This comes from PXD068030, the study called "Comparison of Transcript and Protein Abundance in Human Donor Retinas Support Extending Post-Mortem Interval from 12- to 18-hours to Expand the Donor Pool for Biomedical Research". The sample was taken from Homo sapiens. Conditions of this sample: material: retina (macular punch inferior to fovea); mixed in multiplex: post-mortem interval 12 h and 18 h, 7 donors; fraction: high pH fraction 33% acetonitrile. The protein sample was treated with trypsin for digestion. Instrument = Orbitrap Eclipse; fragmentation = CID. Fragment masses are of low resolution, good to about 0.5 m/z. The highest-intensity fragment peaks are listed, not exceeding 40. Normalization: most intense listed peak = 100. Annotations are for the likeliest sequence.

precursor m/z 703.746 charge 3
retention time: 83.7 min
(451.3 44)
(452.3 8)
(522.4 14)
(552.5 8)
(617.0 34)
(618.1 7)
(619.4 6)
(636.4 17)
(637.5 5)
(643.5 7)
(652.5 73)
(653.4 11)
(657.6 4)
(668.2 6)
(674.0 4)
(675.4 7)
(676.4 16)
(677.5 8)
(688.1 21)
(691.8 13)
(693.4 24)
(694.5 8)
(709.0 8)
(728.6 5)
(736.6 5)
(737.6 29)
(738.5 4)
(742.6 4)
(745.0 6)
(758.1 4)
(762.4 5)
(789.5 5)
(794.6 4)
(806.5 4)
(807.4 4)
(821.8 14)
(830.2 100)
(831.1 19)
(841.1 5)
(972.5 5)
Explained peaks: 451.3 -> y1 | 452.3 -> y1 isotope | 522.4 -> y2 | 552.5 -> b8²⁺ | 617.0 -> b9²⁺ | 619.4 -> y3-NH3 | 636.4 -> y3 | 637.5 -> y3 isotope | 652.5 -> b10²⁺ | 676.4 -> y4-NH3 | 677.5 -> y4-NH3 isotope | 693.4 -> y4 | 694.5 -> y4 isotope | 737.6 -> b12²⁺ | 762.4 -> b5 | 789.5 -> y5-NH3 | 806.5 -> y5 | 830.2 -> b14²⁺ | 972.5 -> b7
Candidate: [+304.2071]-VLASSPIMEAIGNAK[+304.2071]
Conf.: confident, 99%
PTMs: a TMTpro tag on the N-terminus and a TMTpro tag on K15
Molecular formula: C81[13C]14H163N19[15N]4O27S
Monoisotopic mass: 2108.2161 Da
Matched intensity: 72%
Cleavages seen: 9 of 14
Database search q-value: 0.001
From protein: Unconventional myosin-Vb (MYO5B, Q9ULV0)
Protein positions: 196-210
Neutral mass: 2108.216 Da
Order taken from the database: V1-S5, P6-I7